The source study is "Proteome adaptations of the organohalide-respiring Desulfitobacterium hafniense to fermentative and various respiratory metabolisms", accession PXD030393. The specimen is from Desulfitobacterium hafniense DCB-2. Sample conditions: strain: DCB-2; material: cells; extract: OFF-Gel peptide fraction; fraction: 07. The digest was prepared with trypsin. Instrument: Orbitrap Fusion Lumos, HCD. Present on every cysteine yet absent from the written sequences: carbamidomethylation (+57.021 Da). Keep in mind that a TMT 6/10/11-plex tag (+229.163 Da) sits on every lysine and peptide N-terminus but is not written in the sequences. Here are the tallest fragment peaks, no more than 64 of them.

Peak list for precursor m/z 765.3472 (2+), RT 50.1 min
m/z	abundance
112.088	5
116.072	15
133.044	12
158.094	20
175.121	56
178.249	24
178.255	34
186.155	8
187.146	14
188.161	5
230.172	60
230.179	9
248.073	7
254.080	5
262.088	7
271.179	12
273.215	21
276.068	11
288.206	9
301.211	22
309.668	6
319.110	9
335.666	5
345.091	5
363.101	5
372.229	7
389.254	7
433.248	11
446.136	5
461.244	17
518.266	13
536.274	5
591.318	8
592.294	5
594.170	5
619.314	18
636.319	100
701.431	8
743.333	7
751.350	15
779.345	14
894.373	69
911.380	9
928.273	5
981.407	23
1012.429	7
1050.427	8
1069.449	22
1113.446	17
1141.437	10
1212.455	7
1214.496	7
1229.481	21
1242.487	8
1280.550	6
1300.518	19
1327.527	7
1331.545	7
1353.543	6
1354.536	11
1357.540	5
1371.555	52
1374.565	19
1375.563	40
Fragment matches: 175.121 (y_1 +R), 288.206 (y_2 +L), 389.254 (y_3 +T), 636.319 (y_5 +SC), 751.350 (y_6 +D), 911.380 (y_7 +C), 1012.429 (y_8 +T), 1069.449 (y_9 +G), 1229.481 (y_10 +C), 301.211 (b_1 +A), 461.244 (b_2 +C), 518.266 (b_3 +G), 619.314 (b_4 +T), 779.345 (b_5 +C), 894.373 (b_6 +D), 981.407 (b_7 +S), 1141.437 (b_8 +C), 1242.487 (b_9 +T), 158.094 (y_1-NH3), 271.179 (y_2-NH3), 372.229 (y_3-NH3), 1212.455 (y_10-NH3), 273.215 (a_1), 433.248 (a_2), 591.318 (a_4), 1113.446 (a_8), 1214.496 (a_9), 248.073 (SC internal), 262.088 (TC internal), 276.068 (CD internal), 319.110 (CGT internal), 345.091 (CDS-H2O internal), 363.101 (CDS internal), 112.088 (imm(R-NH3)), 133.044 (imm(C(cam))), 230.172 (whole tag)
Candidate: ACGTCDSCTLR [0.99]
Intensity explained: 66%; Cleavages seen: 10 of 10; From protein: 7-cyano-7-deazaguanine synthase (queC, B8G1I4); Location: 193-203; Organism: Desulfitobacterium hafniense; Neutral mass: 1528.680 Da; Order taken from the database: none